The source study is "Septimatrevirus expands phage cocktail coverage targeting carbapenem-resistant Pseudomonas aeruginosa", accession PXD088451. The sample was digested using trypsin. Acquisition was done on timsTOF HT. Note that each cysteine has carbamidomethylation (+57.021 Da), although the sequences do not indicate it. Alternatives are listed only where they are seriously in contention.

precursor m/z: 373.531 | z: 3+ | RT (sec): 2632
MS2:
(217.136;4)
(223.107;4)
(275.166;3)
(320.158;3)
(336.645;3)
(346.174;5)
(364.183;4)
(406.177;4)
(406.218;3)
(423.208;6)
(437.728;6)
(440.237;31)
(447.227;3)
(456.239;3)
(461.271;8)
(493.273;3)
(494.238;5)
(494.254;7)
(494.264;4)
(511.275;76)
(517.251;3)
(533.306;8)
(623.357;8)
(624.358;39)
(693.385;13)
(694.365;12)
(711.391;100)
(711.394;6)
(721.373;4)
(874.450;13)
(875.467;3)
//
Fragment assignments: 217.14 = a(2)+, 423.21 = y(3)-NH3+, 437.73 = y(7)++, 440.24 = y(3)+, 511.28 = y(4)+, 624.36 = y(5)+, 693.39 = y(6)-H2O+, 694.37 = y(6)-NH3+, 711.39 = y(6)+, 874.45 = y(7)+
Top candidate: MLYSLAQHR
Confidence: 99%
Formula: C49H79N15O13S; Calculated mass: 1117.5702 Da; Share of listed intensity explained: 76%; Neutral mass: 1117.571 Da; Stretches of unproven order: M1-L2, Q7-R9